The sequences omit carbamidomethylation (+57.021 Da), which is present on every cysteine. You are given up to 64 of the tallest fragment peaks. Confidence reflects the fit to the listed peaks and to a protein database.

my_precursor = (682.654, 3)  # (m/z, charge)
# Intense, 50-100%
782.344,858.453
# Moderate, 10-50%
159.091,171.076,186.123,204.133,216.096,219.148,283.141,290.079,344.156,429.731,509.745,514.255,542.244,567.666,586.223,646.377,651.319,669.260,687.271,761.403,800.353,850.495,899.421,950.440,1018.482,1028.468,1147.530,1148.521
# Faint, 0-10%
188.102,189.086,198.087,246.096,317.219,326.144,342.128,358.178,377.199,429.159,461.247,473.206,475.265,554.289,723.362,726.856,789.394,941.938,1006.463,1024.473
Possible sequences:
  DFHDATIVECPDESLIGK (prob. 0.99)
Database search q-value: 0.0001
Organism: Mycolicibacterium smegmatis
Measured neutral mass: 2044.940 Da
Order not fixed by the main ion series: D1-A5, E13-L15, G17-K18
Ions assigned: 186.12 (y2-H2O); 204.13 (y2); 290.08 (internal EC); 317.22 (y3); 342.13 (internal PDE); 429.16 (internal PDES); 429.73 (y8 2+); 509.75 (y9 2+); 542.24 (internal PDESL); 586.22 (b5); 646.38 (y6); 669.26 (b6-H2O); 687.27 (b6); 761.40 (y7); 782.34 (b7-H2O); 800.35 (b7); 858.45 (y8); 899.42 (b8); 1018.48 (y9); 1028.47 (b9); 1147.53 (y10)

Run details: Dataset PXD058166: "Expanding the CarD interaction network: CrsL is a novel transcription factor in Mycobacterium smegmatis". Sampled organism(s): Mycolicibacterium smegmatis. Conditions of this sample: material: cells; genotype: ApeB-FLAG; treatment: anhydrotetracycline induction; dose: 10 ng/mL anhydrotetracycline; time: stationary phase (24 h); medium: Middlebrook 7H9 with 0.2% glycerol and 0.05% Tween 80; extract: anti-FLAG immunoprecipitation eluate. Proteolysis: trypsin. The mass spectrometer used was Orbitrap Fusion Lumos, with HCD as the fragmentation method.